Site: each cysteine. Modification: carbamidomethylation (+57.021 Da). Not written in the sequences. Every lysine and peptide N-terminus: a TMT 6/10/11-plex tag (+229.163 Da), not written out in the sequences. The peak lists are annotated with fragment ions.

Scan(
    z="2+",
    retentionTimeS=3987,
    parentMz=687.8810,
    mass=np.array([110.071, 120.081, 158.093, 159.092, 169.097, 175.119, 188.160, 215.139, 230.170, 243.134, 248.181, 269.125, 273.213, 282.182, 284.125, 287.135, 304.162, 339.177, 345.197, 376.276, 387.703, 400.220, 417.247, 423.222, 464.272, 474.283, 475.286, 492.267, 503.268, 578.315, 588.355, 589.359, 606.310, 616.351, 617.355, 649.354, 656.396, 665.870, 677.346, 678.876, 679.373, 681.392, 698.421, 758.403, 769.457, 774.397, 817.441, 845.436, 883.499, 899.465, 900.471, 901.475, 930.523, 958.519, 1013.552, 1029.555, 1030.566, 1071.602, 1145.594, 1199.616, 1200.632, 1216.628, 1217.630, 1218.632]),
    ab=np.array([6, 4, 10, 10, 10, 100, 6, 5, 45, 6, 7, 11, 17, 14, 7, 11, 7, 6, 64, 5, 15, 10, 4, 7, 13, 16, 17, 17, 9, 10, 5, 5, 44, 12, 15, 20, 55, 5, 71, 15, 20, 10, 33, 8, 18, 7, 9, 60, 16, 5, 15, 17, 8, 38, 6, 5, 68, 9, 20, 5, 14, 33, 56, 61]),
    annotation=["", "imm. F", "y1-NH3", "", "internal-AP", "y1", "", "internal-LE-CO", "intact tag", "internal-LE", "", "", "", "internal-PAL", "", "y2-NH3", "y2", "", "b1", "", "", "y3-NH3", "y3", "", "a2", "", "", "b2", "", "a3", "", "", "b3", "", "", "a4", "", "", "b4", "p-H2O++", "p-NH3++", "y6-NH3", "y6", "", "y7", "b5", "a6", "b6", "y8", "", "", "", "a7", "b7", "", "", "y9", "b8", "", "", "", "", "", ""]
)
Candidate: DFNAPALLER - near certain
PTMs: only the fixed ones | Formula: C59[13C]4H100N15[15N]O18 | Theoretical neutral mass: 1373.7506 Da | Matched intensity: 62% | Backbone bonds with an ion: 9 of 9 | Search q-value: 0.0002 | Neutral mass: 1373.747 Da | Residues whose order the peaks leave open: none
Likely interfering peptide: DTGIPADIWR, charge 2, m/z 686.87; its peaks: 474.283 = y3, 503.268 = b3, 616.351 = b4, 899.465 = b7

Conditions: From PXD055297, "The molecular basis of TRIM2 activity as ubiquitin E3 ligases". Organisms in this study: Homo sapiens and Mus musculus. Conditions of this sample: method: TMT isobaric labelling, high pH reversed-phase fractionation, nanoLC-MS/MS DDA; fraction: fraction 10. Digestion enzyme: trypsin. MS2 fragmentation method: HCD.